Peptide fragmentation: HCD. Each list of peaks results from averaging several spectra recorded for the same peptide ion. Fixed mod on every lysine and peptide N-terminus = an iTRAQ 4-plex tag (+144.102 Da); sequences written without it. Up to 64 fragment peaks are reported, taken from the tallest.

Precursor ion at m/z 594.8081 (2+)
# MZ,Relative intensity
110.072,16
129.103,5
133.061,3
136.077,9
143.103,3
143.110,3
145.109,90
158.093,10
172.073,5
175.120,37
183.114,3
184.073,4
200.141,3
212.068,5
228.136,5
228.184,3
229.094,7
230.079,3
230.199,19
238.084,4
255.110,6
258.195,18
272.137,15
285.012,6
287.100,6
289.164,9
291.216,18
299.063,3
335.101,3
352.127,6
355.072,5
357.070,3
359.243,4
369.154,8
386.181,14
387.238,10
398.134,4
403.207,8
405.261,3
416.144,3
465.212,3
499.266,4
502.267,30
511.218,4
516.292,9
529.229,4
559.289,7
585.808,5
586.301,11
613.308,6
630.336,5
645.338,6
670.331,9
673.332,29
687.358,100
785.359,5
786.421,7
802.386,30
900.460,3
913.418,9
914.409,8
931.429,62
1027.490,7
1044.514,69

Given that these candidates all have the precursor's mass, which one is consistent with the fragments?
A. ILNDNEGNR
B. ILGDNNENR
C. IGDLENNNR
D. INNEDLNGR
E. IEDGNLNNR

Candidate E. Count of matched b and y ions: 5 for A, 5 for B, 7 for C, 3 for D and 15 for E.

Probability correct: 99%
Annotation:
- 145.109: tag ion
- 158.093: y1-NH3
- 172.073: internal GN
- 175.120: y1
- 200.141: internal NL-CO
- 228.136: internal NL
- 229.094: internal NN
- 230.199: a1
- 258.195: b1
- 272.137: y2-NH3
- 287.100: internal DGN
- 289.164: y2
- 359.243: a2
- 386.181: y3-NH3
- 387.238: b2
- 403.207: y3
- 416.144: internal EDGN
- 499.266: y4-NH3
- 502.267: b3
- 516.292: y4
- 559.289: b4
- 585.808: prec-H2O^2+
- 586.301: prec-NH3^2+
- 613.308: y5-NH3
- 630.336: y5
- 645.338: a5
- 670.331: y6-NH3
- 673.332: b5
- 687.358: y6
- 785.359: y7-NH3
- 786.421: b6
- 802.386: y7
- 900.460: b7
- 913.418: y8-H2O
- 914.409: y8-NH3
- 931.429: y8